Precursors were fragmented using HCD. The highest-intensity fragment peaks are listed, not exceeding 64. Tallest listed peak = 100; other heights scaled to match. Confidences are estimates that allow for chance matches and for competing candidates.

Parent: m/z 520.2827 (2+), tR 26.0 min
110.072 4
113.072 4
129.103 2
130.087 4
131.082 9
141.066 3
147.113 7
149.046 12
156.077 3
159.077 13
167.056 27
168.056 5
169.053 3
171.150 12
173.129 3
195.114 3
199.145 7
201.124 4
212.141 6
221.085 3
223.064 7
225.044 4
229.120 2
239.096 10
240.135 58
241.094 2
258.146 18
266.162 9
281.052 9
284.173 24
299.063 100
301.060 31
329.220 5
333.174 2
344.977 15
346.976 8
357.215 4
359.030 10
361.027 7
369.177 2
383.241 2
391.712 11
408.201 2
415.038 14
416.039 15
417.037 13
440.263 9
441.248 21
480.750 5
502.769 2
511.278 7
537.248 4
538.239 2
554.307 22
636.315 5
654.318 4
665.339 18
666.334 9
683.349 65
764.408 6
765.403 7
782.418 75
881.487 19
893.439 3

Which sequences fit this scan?
GTVVENGVHK
Est. probability: 0.99

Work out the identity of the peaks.
m/z 782.418: y7
m/z 683.349: y6
m/z 240.135: b3-H2O
m/z 284.173: y2
m/z 554.307: y5
m/z 441.248: y8++
m/z 881.487: y8
m/z 665.339: y6-H2O
m/z 258.146: b3
m/z 159.077: b2
m/z 171.150: internal-VV-CO
m/z 391.712: y7++
m/z 131.082: a2
m/z 266.162: y2-H2O
m/z 440.263: y4
m/z 199.145: internal-VV
m/z 147.113: y1
m/z 511.278: precursor-H2O++
m/z 764.408: y7-H2O
m/z 329.220: a4
m/z 110.072: H immonium
m/z 201.124: internal-TV
m/z 357.215: b4
m/z 130.087: y1-NH3
m/z 141.066: b2-H2O
m/z 173.129: internal-TV-CO
m/z 229.120: internal-VE
m/z 129.103: y1-H2O
m/z 408.201: internal-NGVH
m/z 333.174: y6-H2O++
m/z 383.241: y3

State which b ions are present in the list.
b2, b3 and b4.

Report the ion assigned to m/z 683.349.
m/z 683.349 is labelled y6, which refers to the last 6 residues (ENGVHK), charge 1+.